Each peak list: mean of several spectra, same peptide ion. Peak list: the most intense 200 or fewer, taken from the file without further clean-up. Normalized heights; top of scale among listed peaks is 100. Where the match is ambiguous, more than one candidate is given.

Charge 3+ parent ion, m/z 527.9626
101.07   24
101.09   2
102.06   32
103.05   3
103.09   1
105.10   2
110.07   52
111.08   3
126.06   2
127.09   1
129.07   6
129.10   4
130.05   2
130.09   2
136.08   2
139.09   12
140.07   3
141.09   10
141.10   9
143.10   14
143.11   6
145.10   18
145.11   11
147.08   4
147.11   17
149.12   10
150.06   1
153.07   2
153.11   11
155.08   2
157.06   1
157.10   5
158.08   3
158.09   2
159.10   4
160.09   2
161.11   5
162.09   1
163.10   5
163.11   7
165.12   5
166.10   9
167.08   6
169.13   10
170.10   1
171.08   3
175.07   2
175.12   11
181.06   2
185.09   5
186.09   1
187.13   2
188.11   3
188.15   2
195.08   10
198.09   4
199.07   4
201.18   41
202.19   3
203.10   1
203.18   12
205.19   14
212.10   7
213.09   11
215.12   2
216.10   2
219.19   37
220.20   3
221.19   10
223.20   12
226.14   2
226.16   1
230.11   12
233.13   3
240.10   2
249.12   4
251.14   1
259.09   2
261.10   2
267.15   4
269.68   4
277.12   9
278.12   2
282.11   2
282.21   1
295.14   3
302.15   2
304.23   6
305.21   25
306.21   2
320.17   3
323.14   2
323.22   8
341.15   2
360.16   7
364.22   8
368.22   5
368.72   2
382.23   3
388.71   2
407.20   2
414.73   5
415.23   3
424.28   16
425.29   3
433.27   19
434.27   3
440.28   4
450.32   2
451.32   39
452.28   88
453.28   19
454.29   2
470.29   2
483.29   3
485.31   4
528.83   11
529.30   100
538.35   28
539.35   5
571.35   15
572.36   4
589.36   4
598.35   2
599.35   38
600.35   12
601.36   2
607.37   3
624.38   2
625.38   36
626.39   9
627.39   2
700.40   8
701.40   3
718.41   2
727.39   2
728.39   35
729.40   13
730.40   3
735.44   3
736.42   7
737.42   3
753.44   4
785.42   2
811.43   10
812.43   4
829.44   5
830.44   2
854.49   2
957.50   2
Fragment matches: [(451.32, "y1 +K(itraq8)"), (226.16, "y1++"), (538.35, "y2 +S"), (269.68, "y2++"), (625.38, "y3 +S"), (753.44, "y4 +Q"), (854.49, "y5 +T"), (452.28, "b1 +(itraq8)-F"), (599.35, "b2 +F"), (728.39, "b3 +E"), (829.44, "b4 +T"), (957.50, "b5 +Q"), (607.37, "y3-H2O"), (735.44, "y4-H2O"), (736.42, "y4-NH3"), (368.22, "y4-H2O++"), (811.43, "b4-H2O"), (424.28, "a1"), (571.35, "a2"), (700.40, "a3"), (101.07, "Imm-Q"), (102.06, "Imm-E"), (305.21, "intact tag"), (306.21, "intact tag iso1"), (368.72, "y4-H2O++ iso1"), (425.29, "a1 iso1"), (453.28, "b1 iso1"), (454.29, "b1 iso2"), (539.35, "y2 iso1"), (572.36, "a2 iso1"), (600.35, "b2 iso1"), (601.36, "b2 iso2"), (626.39, "y3 iso1"), (627.39, "y3 iso2"), (701.40, "a3 iso1"), (729.40, "b3 iso1"), (730.40, "b3 iso2"), (737.42, "y4-NH3 iso1"), (812.43, "b4-H2O iso1"), (830.44, "b4 iso1")]
Leading candidate: (itraq8)-FFETQSSK(itraq8) 99%
PTMs: an iTRAQ 8-plex tag on the N-terminus and an iTRAQ 8-plex tag on K8
Formula: C58[13C]14H112N16[15N]2O21
Explained intensity: 41%

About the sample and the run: Sample source (organism): Escherichia coli. Precursors were fragmented using HCD.